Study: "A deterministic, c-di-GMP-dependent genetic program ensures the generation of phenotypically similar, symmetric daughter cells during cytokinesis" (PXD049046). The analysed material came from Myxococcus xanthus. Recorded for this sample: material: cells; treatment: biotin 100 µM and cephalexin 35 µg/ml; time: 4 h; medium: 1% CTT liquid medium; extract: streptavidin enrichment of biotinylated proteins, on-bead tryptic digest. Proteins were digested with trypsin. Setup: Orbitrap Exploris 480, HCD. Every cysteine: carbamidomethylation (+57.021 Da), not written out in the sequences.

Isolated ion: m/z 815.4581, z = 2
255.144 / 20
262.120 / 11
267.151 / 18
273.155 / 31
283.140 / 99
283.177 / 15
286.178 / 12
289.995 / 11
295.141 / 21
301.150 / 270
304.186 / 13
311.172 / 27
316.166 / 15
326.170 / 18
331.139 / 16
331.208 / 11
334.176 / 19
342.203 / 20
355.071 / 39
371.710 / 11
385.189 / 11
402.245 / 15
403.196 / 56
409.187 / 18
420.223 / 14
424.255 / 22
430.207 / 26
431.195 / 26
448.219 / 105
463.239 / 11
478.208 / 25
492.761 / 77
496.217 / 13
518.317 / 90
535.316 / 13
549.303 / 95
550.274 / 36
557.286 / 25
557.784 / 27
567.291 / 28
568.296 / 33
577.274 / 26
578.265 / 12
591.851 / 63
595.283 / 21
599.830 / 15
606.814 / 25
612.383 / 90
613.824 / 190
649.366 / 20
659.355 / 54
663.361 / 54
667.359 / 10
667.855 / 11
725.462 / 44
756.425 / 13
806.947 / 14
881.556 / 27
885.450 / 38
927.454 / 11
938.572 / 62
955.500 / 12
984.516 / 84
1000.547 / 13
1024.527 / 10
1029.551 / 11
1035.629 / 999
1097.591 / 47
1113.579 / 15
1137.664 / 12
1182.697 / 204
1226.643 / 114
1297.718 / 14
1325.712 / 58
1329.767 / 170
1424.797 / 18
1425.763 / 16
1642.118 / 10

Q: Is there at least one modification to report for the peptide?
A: No reportable modification.

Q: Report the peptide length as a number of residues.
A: Peptide length = 16 residues.

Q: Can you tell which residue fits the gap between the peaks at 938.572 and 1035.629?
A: Spacing 97.057 -> proline (P), residue mass 97.053.

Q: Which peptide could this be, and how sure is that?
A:
  NSVFFPGGVLPLAVGR (almost certain)

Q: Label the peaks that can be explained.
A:
m/z 267.151: internal-FF-CO
m/z 273.155: a3
m/z 283.140: b3-H2O
m/z 295.141: internal-FF
m/z 301.150: b3
m/z 311.172: internal-PGGV
m/z 316.166: internal-SVF-H2O
m/z 331.208: y3
m/z 334.176: internal-SVF
m/z 402.245: y4
m/z 420.223: a4
m/z 424.255: internal-PGGVL
m/z 430.207: b4-H2O
m/z 431.195: b4-NH3
m/z 448.219: b4
m/z 518.317: y11^2
m/z 567.291: a5
m/z 577.274: b5-H2O
m/z 578.265: b5-NH3
m/z 591.851: y12^2
m/z 595.283: b5
m/z 612.383: y6
m/z 725.462: y7
m/z 806.947: parent-NH3^2
m/z 881.556: y9
m/z 938.572: y10
m/z 1035.629: y11
m/z 1182.697: y12
m/z 1329.767: y13
Another precursor seems to contribute: LREM[Oxidation]IPEVLEVVSV, 2+, precursor 814.95. Ions: y3 304.186, b5 659.355, b7 885.450, b8 984.516, b10 1226.643, b11 1325.712